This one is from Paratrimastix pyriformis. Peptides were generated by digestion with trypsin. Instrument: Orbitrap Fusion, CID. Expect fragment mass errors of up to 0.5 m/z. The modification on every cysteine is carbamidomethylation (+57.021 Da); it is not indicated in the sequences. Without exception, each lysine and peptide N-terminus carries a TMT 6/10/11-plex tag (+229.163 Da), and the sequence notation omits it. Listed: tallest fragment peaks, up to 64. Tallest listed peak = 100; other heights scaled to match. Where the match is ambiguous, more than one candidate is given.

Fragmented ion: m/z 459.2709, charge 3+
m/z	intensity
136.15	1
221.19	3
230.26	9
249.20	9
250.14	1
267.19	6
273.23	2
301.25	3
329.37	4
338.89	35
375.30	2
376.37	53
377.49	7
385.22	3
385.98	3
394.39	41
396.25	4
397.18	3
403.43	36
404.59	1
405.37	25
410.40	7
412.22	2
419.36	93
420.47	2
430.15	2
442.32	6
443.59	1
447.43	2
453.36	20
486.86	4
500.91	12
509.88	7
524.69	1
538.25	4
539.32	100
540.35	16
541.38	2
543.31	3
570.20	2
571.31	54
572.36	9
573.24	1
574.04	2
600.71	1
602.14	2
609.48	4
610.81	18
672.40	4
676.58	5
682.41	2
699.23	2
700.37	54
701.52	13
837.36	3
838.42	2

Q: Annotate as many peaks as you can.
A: 376.37 is y1+ +K, 539.32 is y2+ +Y, 338.89 is y3++ +H, 403.43 is y4++ +E, 329.37 is b1+ +V, 442.32 is b2+ +L, 571.31 is b3+ +E, 700.37 is b4+ +E, 837.36 is b5+ +H, 419.36 is b5++, 500.91 is b6++ +Y, 394.39 is y4-H2O++, 301.25 is a1+, 543.31 is a3+, 453.36 is precursor-H2O+++, 377.49 is y1+ M+1, 540.35 is y2+ M+1, 572.36 is b3+ M+1, 701.52 is b4+ M+1, 838.42 is b5+ M+1

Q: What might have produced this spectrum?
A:
#1 VLEEHYK | firm, 99%

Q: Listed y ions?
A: y1, y2, y3 and y4.

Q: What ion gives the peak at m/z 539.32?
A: The identity of the m/z 539.32 peak is y2+: the last 2 residues (YK), charge 1+.

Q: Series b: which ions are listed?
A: b1, b2, b3, b4, b5 and b6.